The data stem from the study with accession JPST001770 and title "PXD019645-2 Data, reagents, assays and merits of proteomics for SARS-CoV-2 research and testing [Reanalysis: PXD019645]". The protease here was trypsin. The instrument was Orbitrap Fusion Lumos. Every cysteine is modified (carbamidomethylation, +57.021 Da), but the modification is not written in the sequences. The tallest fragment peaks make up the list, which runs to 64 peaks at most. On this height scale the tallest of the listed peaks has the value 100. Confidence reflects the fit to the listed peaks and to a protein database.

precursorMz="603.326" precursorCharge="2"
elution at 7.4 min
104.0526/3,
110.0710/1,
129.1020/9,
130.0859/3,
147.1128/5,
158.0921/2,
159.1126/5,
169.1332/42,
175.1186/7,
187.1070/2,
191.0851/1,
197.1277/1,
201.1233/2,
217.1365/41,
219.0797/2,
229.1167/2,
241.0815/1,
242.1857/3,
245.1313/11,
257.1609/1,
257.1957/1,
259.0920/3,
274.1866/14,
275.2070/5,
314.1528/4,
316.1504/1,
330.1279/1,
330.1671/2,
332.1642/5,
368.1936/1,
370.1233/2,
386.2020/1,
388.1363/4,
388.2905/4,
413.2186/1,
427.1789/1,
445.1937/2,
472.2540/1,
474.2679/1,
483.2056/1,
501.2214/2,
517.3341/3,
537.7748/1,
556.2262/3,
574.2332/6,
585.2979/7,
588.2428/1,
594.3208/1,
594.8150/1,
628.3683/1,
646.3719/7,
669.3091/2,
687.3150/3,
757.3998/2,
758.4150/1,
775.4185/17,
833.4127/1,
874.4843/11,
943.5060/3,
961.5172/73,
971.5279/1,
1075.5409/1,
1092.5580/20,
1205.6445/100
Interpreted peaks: y1 = 147.11, y2 = 275.21, y3 = 388.29, y4 = 517.33, y5 = 646.37, y6 = 775.42, y7 = 874.48, y8 = 961.52, y9 = 1092.56, b2 = 245.13, b3 = 332.16, y1-18 = 129.10, y1-17 = 130.09, y2-18 = 257.20, y5-18 = 628.37, y6-18 = 757.40, y8-18 = 943.51, y8-18^2 = 472.25, y9-17 = 1075.54, y9-18^2 = 537.77, b3-18 = 314.15, b4-18 = 413.22, a2 = 217.14, p-18^2 = 594.32, p-17^2 = 594.82, p = 1205.64, int(SV-28) = 159.11, int(SV) = 187.11, int(MS-28) = 191.09, int(VE-28) = 201.12, int(MS) = 219.08, int(VE) = 229.12, int(EE-18) = 241.08, int(LK) = 242.19, int(EE) = 259.09, int(SVE) = 316.15, int(EEE-18) = 370.12, int(EEE) = 388.14, int(SVEE) = 445.19, int(EEEL) = 501.22, immonium M = 104.05
Suggested sequence: LMSVEEELKK (99%)
PTMs: none
Molecular formula: C52H92N12O18S
Calculated monoisotopic mass: 1204.6373 Da
Share of listed intensity explained: 78%
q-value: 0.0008
Precursor neutral mass: 1204.637 Da